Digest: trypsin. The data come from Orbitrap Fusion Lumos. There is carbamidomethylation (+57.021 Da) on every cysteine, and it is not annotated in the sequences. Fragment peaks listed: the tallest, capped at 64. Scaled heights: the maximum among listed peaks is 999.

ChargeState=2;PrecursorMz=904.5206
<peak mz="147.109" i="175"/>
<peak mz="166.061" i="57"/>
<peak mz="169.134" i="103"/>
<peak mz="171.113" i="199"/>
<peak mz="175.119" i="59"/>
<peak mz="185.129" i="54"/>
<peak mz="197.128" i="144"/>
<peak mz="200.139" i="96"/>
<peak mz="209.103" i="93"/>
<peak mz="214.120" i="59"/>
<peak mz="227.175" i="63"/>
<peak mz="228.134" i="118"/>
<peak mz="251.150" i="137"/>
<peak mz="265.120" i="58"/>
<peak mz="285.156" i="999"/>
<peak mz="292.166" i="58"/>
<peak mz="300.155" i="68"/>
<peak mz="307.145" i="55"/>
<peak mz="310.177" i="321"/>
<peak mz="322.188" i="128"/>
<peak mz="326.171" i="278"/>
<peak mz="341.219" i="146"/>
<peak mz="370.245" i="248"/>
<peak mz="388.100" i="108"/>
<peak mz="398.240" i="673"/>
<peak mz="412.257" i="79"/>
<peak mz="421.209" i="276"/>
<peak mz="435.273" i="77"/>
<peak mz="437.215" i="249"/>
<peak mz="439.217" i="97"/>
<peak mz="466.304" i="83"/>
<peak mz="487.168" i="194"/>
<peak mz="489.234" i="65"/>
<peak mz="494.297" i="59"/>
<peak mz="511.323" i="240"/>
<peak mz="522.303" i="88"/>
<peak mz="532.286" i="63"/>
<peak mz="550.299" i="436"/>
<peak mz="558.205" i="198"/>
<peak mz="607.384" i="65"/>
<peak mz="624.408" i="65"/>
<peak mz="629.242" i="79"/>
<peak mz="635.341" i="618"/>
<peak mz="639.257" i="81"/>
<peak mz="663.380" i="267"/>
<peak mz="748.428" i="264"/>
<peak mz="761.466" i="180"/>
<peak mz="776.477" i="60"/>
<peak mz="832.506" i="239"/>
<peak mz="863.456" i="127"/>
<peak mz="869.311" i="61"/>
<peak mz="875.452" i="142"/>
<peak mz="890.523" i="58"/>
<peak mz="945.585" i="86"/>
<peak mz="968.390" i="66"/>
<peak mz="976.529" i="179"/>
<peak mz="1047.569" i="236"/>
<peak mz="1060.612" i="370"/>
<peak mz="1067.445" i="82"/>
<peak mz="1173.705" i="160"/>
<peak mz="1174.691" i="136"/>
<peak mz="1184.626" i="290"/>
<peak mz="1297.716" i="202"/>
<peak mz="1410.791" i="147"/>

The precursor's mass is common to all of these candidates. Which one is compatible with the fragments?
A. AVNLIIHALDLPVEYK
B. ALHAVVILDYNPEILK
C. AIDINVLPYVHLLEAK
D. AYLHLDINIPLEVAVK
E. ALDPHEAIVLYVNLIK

It's A: AVNLIIHALDLPVEYK.

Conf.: 99%
Marked peaks:
169.13: int. PV-CO
171.11: b2
185.13: int. AL
197.13: int. PV
200.14: int. NL-CO
209.10: int. HA
214.12: int. VN
227.18: int. LI
228.13: int. NL
251.15: int. IH
285.16: b3
292.17: y2-H2O
300.16: int. ALD
310.18: y2
322.19: int. IHA
326.17: int. DLP
341.22: int. NLI
370.25: a4
398.24: b4
421.21: y3-H2O
435.27: int. IIHA
437.22: int. HALD
439.22: y3
489.23: int. PVEY
494.30: b5-NH3
511.32: b5
522.30: b10-NH3 2+
607.38: b6-NH3
624.41: b6
635.34: y5
748.43: y6
761.47: b7
832.51: b8
863.46: y7
945.59: b9
976.53: y8
1047.57: y9
1060.61: b10
1173.71: b11
1184.63: y10
1297.72: y11
1410.79: y12